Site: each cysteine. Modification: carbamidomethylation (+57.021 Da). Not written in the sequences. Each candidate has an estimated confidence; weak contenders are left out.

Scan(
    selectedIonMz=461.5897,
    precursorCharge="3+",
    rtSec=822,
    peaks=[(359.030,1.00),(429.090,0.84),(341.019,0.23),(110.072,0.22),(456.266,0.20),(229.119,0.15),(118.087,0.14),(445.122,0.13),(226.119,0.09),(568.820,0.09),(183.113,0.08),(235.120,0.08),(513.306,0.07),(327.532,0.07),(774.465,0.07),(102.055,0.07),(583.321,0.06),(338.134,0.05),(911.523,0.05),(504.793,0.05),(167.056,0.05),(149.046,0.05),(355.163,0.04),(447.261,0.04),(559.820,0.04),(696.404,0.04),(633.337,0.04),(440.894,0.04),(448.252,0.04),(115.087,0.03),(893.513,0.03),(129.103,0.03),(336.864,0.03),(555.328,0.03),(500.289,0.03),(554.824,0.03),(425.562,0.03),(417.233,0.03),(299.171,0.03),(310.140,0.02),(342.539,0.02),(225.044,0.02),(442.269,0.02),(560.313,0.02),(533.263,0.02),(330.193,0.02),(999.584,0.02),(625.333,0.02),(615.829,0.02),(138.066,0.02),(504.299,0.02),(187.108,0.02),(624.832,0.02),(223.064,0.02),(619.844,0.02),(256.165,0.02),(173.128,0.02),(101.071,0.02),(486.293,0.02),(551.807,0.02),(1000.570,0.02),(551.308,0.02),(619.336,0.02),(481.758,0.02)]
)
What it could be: {"HPIKHQGLPQEV": 0.80, "something else": 0.20}
Annotated peaks:
101.071  immonium Q
102.055  immonium E
110.072  immonium H
118.087  y1
229.119  y2-H2O
235.120  b2
299.171  internal-QGL
330.193  b3-H2O
355.163  internal-PQE
447.261  b8-H2O(2+)
456.266  b8(2+)
504.793  b9(2+)
559.820  b10-H2O(2+)
560.313  b10-NH3(2+)
568.820  b10(2+)
624.832  b11-NH3(2+)
625.333  b11-NH3(2+) iso1
633.337  b11(2+)
893.513  b8-H2O
911.523  b8

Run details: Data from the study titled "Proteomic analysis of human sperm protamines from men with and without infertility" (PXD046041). The sample material stems from Homo sapiens. The sample: material: sperm; extract: acid-extracted protamines, gel bands of protamine 1 and 2. The digestion used trypsin. Note that the instrument was Orbitrap Fusion Lumos.